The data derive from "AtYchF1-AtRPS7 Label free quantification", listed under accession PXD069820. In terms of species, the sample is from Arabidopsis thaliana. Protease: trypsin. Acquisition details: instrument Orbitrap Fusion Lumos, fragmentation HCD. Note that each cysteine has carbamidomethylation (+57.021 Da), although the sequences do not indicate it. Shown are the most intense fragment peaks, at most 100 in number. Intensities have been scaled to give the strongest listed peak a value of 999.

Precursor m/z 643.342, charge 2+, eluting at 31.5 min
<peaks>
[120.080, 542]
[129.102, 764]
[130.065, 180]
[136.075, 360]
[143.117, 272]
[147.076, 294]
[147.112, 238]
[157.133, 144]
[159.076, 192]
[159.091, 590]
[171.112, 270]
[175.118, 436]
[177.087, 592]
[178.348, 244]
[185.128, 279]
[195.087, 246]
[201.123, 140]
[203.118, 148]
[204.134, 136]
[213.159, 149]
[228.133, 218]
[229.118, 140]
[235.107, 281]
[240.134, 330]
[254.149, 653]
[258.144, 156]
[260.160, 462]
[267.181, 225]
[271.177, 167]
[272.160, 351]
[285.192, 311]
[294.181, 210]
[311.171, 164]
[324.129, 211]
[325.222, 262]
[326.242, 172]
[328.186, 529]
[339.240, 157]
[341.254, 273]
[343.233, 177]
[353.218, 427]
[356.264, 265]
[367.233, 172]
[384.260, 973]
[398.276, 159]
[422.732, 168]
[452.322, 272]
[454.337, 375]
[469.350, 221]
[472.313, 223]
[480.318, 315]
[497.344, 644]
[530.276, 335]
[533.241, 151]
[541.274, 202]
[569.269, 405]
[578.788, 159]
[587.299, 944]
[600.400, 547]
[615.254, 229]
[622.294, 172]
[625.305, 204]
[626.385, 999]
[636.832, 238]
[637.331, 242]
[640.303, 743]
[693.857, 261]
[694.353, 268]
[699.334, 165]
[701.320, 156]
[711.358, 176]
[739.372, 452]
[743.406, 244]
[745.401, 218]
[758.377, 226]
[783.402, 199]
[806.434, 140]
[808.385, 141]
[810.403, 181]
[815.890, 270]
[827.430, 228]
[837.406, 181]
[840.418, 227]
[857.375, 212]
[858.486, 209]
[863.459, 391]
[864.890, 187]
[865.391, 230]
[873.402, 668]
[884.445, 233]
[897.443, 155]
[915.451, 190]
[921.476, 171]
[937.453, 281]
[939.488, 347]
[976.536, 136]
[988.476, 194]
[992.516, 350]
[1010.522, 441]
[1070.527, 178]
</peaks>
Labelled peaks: {"y2 +AS": 177.087, "y12": 915.451, "b2 +LA": 185.128, "b3 +S": 272.160, "b10": 783.402, "b11 +G": 840.418, "b12 +V": 939.488, "b13 +A": 1010.522, "y2-H2O": 159.076, "y3-H2O": 258.144, "y12-H2O": 897.443, "b3-H2O": 254.149, "b4-H2O": 353.218, "b12-H2O": 921.476, "b13-H2O": 992.516, "a2": 157.133}
Candidates: {"LASVPSGGGGGVAVAS": 0.99}
PTMs: none
Theoretical neutral mass: 1284.6674 Da
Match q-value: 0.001
Measured neutral mass: 1284.669 Da
Termini: one end was not made by the enzyme